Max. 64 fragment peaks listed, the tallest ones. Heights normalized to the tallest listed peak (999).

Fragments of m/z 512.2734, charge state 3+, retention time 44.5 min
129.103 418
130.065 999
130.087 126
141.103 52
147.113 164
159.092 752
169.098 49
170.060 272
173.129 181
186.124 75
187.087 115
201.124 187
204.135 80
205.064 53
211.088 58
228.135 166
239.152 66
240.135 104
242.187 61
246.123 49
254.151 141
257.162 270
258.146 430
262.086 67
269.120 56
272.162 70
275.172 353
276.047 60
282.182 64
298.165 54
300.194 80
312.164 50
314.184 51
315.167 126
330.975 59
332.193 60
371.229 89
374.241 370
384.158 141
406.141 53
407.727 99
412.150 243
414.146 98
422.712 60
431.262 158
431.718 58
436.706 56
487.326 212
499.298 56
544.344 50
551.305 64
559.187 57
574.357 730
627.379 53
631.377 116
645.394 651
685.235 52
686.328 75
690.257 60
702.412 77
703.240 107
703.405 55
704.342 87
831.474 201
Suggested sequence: [Carbamidomethyl]-IKNM[Oxidation]GSWASLVQK, outside chance, 35%; or IK[Carbamidomethyl]NM[Oxidation]GSWASLVQK, outside chance, 25%
The peaks do not settle the modification site.
Observed mass: 1533.798 Da
Peak assignments under the best match:
159.092,immonium W
574.357,y5
645.394,y6
258.146,y2-NH3
129.103,y1-H2O
374.241,y3
275.172,y2
257.162,y2-H2O
487.326,y4
831.474,y7
201.124,internal SL
173.129,internal SL-CO
228.135,internal VQ
147.113,y1
254.151,internal ASL-H2O
130.087,y1-NH3
407.727,y7-NH3(2+)
371.229,internal ASLV
704.342,b6
300.194,internal SLV
686.328,b6-H2O
272.162,internal ASL
262.086,internal NM[Oxidation]
282.182,b2-NH3
436.706,b7-H2O(2+)
205.064,internal M[Oxidation]G
406.141,internal NM[Oxidation]GS
627.379,y6-H2O
141.103,b2-H2O(2+)

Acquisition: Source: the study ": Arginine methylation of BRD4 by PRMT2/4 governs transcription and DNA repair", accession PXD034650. The sample was obtained from Homo sapiens. Sample conditions: strain: HEK293T; material: Myc-BRD4 immunoprecipitate gel band; genotype: overexpression of Myc-BRD4. Protein cleavage by trypsin. The spectra come from Orbitrap Fusion Lumos, and fragmentation was by HCD.